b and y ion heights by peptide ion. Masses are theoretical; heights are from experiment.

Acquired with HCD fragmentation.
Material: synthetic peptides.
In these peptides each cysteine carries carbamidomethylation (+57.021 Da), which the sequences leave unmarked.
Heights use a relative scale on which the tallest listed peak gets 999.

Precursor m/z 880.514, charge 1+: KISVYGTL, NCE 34
132.102 89 y(1)
233.150 487 y(2)
242.186 339 b(2)
290.171 210 y(3)
329.218 506 b(3)
428.287 999 b(4)
453.234 409 y(4)
552.303 79 y(5)
591.350 624 b(5)
639.335 114 y(6)
648.372 290 b(6)
749.419 378 b(7)
752.419 39 y(7)

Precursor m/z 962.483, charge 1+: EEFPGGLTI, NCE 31
233.150 79 y(2)
259.092 124 b(2)
406.161 57 b(3)
557.329 999 y(6)
617.257 65 b(6)
704.398 178 y(7)
730.341 64 b(7)

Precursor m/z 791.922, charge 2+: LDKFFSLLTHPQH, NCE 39
156.077 999 y(1)
229.118 65 b(2)
284.135 90 y(2)
357.213 80 b(3)
381.188 897 y(3)
426.237 29 b(7)^2
504.282 349 b(4)
518.247 82 y(4)
619.295 89 y(5)
651.350 45 b(5)
714.388 16 b(12)^2
732.379 74 y(6)
738.382 18 b(6)
845.463 45 y(7)
932.495 103 y(8)
1079.563 128 y(9)
1226.632 55 y(10)

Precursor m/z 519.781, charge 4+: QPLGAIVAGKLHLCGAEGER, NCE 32
175.119 143 y(1)
181.095 112 y(3)^2
226.119 36 b(2)
304.162 80 y(2)
361.183 79 y(3)
442.891 39 y(12)^3
466.570 121 y(13)^3
490.226 48 y(4)
499.593 150 y(14)^3
514.733 86 y(9)^2
537.287 81 y(15)^3
571.275 80 y(10)^2
579.974 246 y(17)^3
617.668 45 y(18)^3
618.284 147 y(6)
635.322 65 y(11)^2
663.833 558 y(12)^2
699.351 999 y(13)^2
748.886 562 y(14)^2
778.315 276 y(7)
793.945 106 b(16)^2
805.428 97 y(15)^2
869.457 98 y(17)^2
891.399 161 y(8)
1028.458 133 y(9)
1141.542 78 y(10)

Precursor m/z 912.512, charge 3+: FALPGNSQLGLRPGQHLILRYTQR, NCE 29
175.119 387 y(1)
219.113 999 b(2)
332.197 171 b(3)
567.289 61 y(4)
741.420 264 y(12)^2
1025.095 61 y(17)^2
1068.611 73 y(18)^2
1125.633 191 y(19)^2
1202.670 951 y(21)^2
1254.695 105 b(12)
1281.209 124 b(23)^2

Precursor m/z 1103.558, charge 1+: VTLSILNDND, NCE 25
201.123 81 b(2)
248.088 58 y(2)
314.207 156 b(3)
363.115 120 y(3)
401.239 357 b(4)
477.158 279 y(4)
514.324 589 b(5)
590.242 999 y(5)
627.408 459 b(6)
703.326 309 y(6)
741.451 250 b(7)
790.358 261 y(7)
856.477 409 b(8)
903.442 188 y(8)
970.520 166 b(9)
1004.490 23 y(9)

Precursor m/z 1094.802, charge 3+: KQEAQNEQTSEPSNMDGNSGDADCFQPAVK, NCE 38
147.113 121 y(1)
246.181 205 y(2)
257.161 45 b(2)
317.218 90 y(3)
386.203 67 b(3)
414.271 999 y(4)
414.696 31 b(7)^2
457.241 44 b(4)
542.330 42 y(5)
585.299 93 b(5)
689.398 37 y(6)
699.342 71 b(6)
828.385 78 b(7)
849.429 83 y(7)
956.443 47 b(8)
964.456 60 y(8)
1035.493 87 y(9)
1144.523 24 b(10)
1150.520 31 y(10)
1207.541 53 y(11)
1273.566 106 b(11)
1294.573 56 y(12)
1465.638 48 y(14)

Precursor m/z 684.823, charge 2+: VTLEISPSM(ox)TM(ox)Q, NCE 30
147.076 365 y(1)
201.123 289 b(2)
294.112 260 y(2)
314.207 86 b(3)
395.159 209 y(3)
443.250 715 b(4)
542.195 84 y(4)
556.334 150 b(5)
629.227 76 y(5)
643.366 79 b(6)
726.280 999 y(6)
740.419 11 b(7)
813.312 712 y(7)
926.396 85 y(8)
1055.438 19 y(9)
1075.534 11 b(10)
1168.522 12 y(10)
1222.569 11 b(11)

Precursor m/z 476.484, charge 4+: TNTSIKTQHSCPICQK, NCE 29
147.113 363 y(1)
216.098 534 b(2)
323.173 307 y(5)^2
435.202 811 y(3)
490.245 115 b(13)^3
500.587 102 y(12)^3
515.234 110 y(8)^2
529.597 125 y(13)^3
548.286 242 y(4)
563.280 704 y(14)^3
601.294 355 y(15)^3
629.787 548 y(10)^2
629.796 548 b(11)^2
645.339 999 y(5)
693.834 426 y(11)^2
750.377 245 y(12)^2
793.893 287 y(13)^2
805.370 138 y(6)
892.402 387 y(7)

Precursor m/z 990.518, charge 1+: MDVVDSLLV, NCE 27
231.170 70 y(2)
247.075 129 b(2)
346.143 637 b(3)
445.212 230 b(4)
560.238 354 b(5)
647.271 529 b(6)
760.355 999 b(7)
873.439 872 b(8)

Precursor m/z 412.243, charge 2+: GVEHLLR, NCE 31
157.097 370 b(2)
175.119 418 y(1)
212.103 24 b(4)^2
269.677 714 y(4)^2
286.140 23 b(3)
288.203 300 y(2)
325.187 518 b(6)^2
334.198 336 y(5)^2
383.732 125 y(6)^2
401.287 622 y(3)
423.199 108 b(4)
536.283 74 b(5)
538.346 813 y(4)
649.367 188 b(6)
667.389 999 y(5)

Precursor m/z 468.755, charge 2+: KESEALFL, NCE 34
132.102 999 y(1)
258.145 128 b(2)
273.132 5 b(5)^2
279.170 714 y(2)
329.674 3 b(6)^2
345.177 35 b(3)
392.254 3 y(3)
474.219 65 b(4)
545.257 274 b(5)
658.341 598 b(6)
805.409 140 b(7)

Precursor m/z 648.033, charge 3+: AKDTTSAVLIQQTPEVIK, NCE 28
147.113 130 y(1)
200.139 84 b(2)
260.197 102 y(2)
293.184 32 y(5)^2
343.708 20 y(6)^2
359.265 52 y(3)
387.703 67 b(8)^2
444.245 537 b(9)^2
471.766 82 y(8)^2
500.787 31 b(10)^2
528.308 57 y(9)^2
585.361 476 y(5)
604.294 30 b(6)
628.846 67 b(12)^2
675.331 199 b(7)
679.370 23 b(13)^2
686.408 454 y(6)
774.399 729 b(8)
814.467 543 y(7)
887.483 999 b(9)
942.525 564 y(8)
1000.567 187 b(10)
1055.609 230 y(9)
1128.626 59 b(11)
1168.694 20 y(10)